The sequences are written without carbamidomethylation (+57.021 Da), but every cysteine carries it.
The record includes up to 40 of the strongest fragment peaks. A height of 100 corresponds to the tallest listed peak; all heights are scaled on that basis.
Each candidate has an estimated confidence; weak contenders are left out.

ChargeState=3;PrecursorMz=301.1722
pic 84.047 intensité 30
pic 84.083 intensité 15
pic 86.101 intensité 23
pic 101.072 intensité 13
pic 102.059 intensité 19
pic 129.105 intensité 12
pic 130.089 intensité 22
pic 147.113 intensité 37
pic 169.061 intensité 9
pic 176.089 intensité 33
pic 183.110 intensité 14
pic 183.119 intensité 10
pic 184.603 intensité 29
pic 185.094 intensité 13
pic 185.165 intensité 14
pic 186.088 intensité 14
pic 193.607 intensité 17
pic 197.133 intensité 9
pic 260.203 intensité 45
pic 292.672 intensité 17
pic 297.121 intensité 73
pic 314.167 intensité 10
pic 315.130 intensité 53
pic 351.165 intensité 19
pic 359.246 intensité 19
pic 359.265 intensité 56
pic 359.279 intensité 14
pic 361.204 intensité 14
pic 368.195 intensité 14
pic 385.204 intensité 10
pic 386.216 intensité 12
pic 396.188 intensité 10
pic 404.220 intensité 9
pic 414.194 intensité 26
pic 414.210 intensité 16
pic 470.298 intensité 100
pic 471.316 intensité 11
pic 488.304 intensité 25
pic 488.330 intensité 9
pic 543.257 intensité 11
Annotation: {"470.30": "y4-H2O", "297.12": "b3-H2O", "359.27": "y3", "315.13": "b3", "147.11": "y1", "414.19": "b4", "488.30": "y4", "186.09": "GQ internal", "101.07": "immonium Q", "396.19": "b4-H2O", "169.06": "b2-H2O"}
First choice: EGQVEVLK
Probability correct: 95%
Chemical formula: C39H68N10O14
Calculated mass: 900.4916 Da
Explained intensity: 46%
Backbone bonds with an ion: 4 of 7
Source protein: Caveolae-associated protein 1 (CAVIN1, Q6NZI2)
Measured neutral mass: 900.495 Da
Order taken from the database: E1-Q3, V6-L7

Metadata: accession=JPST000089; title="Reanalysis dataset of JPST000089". Taxon: Homo sapiens. Experimental condition: strain: TIG-120; material: dermal fibroblast cells. Enzymatic digestion was performed using trypsin. Instrument used: TripleTOF 5600.